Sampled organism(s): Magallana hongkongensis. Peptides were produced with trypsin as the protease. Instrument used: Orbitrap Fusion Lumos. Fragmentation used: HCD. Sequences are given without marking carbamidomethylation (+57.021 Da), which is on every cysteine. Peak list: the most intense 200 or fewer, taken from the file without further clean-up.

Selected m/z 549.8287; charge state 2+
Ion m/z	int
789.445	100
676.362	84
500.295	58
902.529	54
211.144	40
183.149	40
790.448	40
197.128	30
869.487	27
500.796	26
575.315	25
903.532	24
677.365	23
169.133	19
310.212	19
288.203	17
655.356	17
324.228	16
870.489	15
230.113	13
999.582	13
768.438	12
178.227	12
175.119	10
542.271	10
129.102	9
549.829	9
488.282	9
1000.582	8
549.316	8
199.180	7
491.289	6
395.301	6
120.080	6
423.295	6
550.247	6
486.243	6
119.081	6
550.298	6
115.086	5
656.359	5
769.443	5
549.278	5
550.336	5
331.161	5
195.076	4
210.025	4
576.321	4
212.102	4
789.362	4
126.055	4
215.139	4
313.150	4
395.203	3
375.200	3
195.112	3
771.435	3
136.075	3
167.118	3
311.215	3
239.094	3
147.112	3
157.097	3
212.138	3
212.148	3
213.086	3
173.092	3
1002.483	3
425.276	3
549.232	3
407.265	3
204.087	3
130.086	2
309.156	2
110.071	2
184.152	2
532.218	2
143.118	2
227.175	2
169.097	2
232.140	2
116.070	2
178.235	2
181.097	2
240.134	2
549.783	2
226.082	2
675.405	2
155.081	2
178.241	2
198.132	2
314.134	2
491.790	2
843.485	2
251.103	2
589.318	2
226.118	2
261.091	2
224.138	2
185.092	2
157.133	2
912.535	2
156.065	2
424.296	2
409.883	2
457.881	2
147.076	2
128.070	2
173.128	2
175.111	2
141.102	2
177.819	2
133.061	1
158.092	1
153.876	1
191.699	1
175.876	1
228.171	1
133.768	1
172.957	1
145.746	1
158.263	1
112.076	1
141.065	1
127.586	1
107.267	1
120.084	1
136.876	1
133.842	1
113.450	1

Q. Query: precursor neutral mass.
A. 1097.643 Da, which is the difference m/z − 1.00728 multiplied by 2.

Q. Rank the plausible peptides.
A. {"VPIITSAELR": "99%"}

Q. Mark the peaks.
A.
158.09,y1-NH3+
169.13,a2+
175.12,y1+
183.15,internal PI-CO
184.15,internal PI-CO iso1
197.13,b2+
198.13,b2+ iso1
199.18,internal II-CO
211.14,internal PI
212.15,internal PI iso1
215.14,internal IT
227.18,internal II
288.20,y2+
310.21,b3+
311.22,b3+ iso1
324.23,internal PII
395.30,a4+
423.30,b4+
424.30,b4+ iso1
425.28,internal PIIT
488.28,y4+
491.29,y9-H2O++
491.79,y9-H2O++ iso1
500.30,y9++
500.80,y9++ iso1
549.83,precursor++
550.34,precursor++ iso1
575.32,y5+
576.32,y5+ iso1
676.36,y6+
677.37,y6+ iso1
771.44,y7-H2O+
789.45,y7+
790.45,y7+ iso1
902.53,y8+
903.53,y8+ iso1
999.58,y9+
1000.58,y9+ iso1

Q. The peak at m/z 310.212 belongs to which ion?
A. The peak at m/z 310.212 is assigned to b3+, which represents the first 3 residues (VPI), charge 1+.

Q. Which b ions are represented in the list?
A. b2, b3 and b4.

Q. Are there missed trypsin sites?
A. There are none.

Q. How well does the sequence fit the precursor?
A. A theoretical m/z of 549.8295 puts the error at -1.5 ppm.